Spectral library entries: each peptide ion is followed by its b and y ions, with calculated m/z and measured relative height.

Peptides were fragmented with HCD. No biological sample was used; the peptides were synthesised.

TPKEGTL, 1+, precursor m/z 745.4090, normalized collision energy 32
199.1077,28 "b2";
327.2027,70 "b3";
456.2453,77 "b4";
513.2667,32 "b5";
547.3086,100 "y5";
614.3144,39 "b6";
644.3614,62 "y6"

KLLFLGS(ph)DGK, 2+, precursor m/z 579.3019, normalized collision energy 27
147.1128,32 "y1";
204.1343,100 "y2";
242.1863,36 "b2";
319.1612,10 "y3";
355.2704,36 "b3";
486.1596,3 "y4";
502.3388,34 "b4";
543.1810,15 "y5";
615.4229,37 "b5";
656.2651,24 "y6";
803.3335,46 "y7";
916.4176,61 "y8";
954.4696,17 "b8";
1029.5016,29 "y9"

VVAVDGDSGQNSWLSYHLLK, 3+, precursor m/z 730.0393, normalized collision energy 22
199.1441,27 "b2";
270.1812,15 "b3";
369.2496,5 "b4";
484.2766,3 "b5";
723.3804,2 "y12^2";
760.4352,3 "y6";
766.8964,5 "y13^2";
824.4099,3 "y14^2";
852.9207,17 "y15^2";
910.4341,45 "y16^2";
959.9683,26 "y17^2";
995.4869,100 "y18^2";
1045.0211,3 "y19^2";
1059.5986,1 "y8"

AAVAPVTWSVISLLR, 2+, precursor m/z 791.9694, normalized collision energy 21
143.0815,2 "b2";
175.1190,3 "y1";
242.1499,41 "b3";
288.2030,4 "y2";
313.1870,58 "b4";
401.2871,3 "y3";
410.2398,3 "b5";
488.3191,10 "y4";
509.3082,9 "b6";
601.4032,6 "y5";
610.3559,7 "b7";
635.8795,87 "y11^2";
671.3981,38 "y12^2";
700.4716,5 "y6";
720.9323,9 "y13^2";
787.5036,14 "y7";
796.4352,5 "b8";
883.4672,3 "b9";
973.5829,11 "y8";
1074.6306,16 "y9";
1095.6198,5 "b11";
1173.6990,5 "y10";
1270.7518,100 "y11";
1341.7889,9 "y12"

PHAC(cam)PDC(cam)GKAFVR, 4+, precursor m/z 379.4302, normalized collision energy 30
175.1190,29 "y1";
233.5970,3 "b4^2";
235.1190,100 "b2";
274.1874,11 "y2";
306.1561,18 "b3";
310.6976,2 "y5^2";
339.2083,8 "y6^2";
350.5114,13 "y9^3";
419.2236,76 "y7^2";
421.2558,18 "y3";
466.1867,20 "b4";
476.7371,37 "y8^2";
492.2929,52 "y4";
525.2635,37 "y9^2";
620.3879,9 "y5";
677.4093,40 "y6";
837.4399,17 "y7";
952.4669,17 "y8"

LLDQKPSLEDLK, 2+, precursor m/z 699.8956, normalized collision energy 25
147.1128,24 "y1";
227.1754,13 "b2";
260.1969,57 "y2";
342.2024,16 "b3";
375.2238,8 "y3";
470.2609,26 "b4";
529.2980,18 "y9^2";
570.3008,10 "b10^2";
586.8115,39 "y10^2";
598.3559,15 "b5";
643.3535,28 "y11^2";
801.4352,100 "y7";
929.5302,22 "y8";
1139.5942,48 "b10";
1172.6157,27 "y10";
1252.6783,13 "b11"

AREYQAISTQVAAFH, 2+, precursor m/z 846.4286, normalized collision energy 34
156.0768,100 "y1";
228.1455,2 "b2";
303.1452,33 "y2";
357.1881,2 "b3";
374.1823,11 "y3";
416.7192,7 "b7^2";
445.2194,10 "y4";
460.2352,3 "b8^2";
487.2587,1 "y9^2";
520.2514,2 "b4";
544.2878,2 "y5";
574.7884,3 "b10^2";
624.3226,4 "b11^2";
648.3100,5 "b5";
719.3471,10 "b6";
832.4312,14 "b7";
860.4261,2 "y8";
919.4632,5 "b8";
1020.5109,5 "b9";
1148.5695,14 "b10";
1247.6378,5 "b11";
1318.6750,8 "b12";
1389.7122,13 "b13";
1536.7805,9 "b14"

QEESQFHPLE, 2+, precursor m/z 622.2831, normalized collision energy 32
148.0604,12 "y1";
258.1085,9 "b2";
261.1445,15 "y2";
358.1973,100 "y3";
495.2562,19 "y4";
642.3246,21 "y5";
770.3832,14 "y6";
857.4152,37 "y7";
986.4578,34 "y8";
1115.5004,6 "y9"

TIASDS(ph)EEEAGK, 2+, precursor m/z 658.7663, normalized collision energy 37
147.1128,16 "y1";
204.1343,34 "y2";
215.1390,100 "b2";
275.1714,44 "y3";
286.1761,13 "b3";
404.2140,40 "y4";
533.2566,31 "y5";
662.2991,15 "y6";
829.2975,9 "y7";
944.3245,4 "y8";
1031.3564,8 "y9";
1102.3936,22 "y10"

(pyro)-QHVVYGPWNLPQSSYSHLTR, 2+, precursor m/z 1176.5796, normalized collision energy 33
175.1190,10 "y1";
249.0982,74 "b2";
276.1666,7 "y2";
348.1666,100 "b3";
389.2507,9 "y3";
447.2350,66 "b4";
526.3096,7 "y4";
610.2984,17 "b5";
613.3416,9 "y5";
667.3198,13 "b6";
776.4050,6 "y6";
863.4370,9 "y7";
950.4519,9 "b8";
953.4658,8 "y16^2";
1064.4949,6 "b9";
1078.5276,7 "y9";
1175.5803,91 "y10";
1177.5789,12 "b10";
1288.6644,23 "y11";
1402.6902,16 "b12";
1685.8395,23 "y14";
1742.8608,41 "y15";
1905.9242,14 "y16"

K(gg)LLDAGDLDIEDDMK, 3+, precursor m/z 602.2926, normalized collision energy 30
147.1128,18 "y1";
278.1533,27 "y2";
356.2292,17 "b2";
375.6706,8 "y6^2";
393.1802,5 "y3";
414.2165,9 "b7^2";
469.3133,21 "b3";
489.7260,3 "y8^2";
508.2072,20 "y4";
528.2720,5 "b9^2";
584.3402,17 "b4";
637.2498,73 "y5";
655.3774,17 "b5";
712.3988,17 "b6";
750.3339,57 "y6";
827.4258,100 "b7";
865.3608,89 "y7";
940.5098,8 "b8";
978.4448,10 "y8";
1055.5367,29 "b9"

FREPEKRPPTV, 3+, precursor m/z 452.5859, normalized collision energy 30
118.0863,46 "y1";
217.1133,7 "b3^2";
265.6397,11 "b4^2";
304.1768,11 "b2";
349.2214,17 "y6^2";
413.2395,39 "y4";
433.2194,77 "b3";
462.2691,34 "y8^2";
472.2591,57 "b7^2";
520.7855,13 "b8^2";
530.2722,16 "b4";
569.3406,31 "y5";
604.8409,9 "y10^2";
619.8356,100 "b10^2";
659.3148,40 "b5";
697.4355,29 "y6";
826.4781,9 "y7"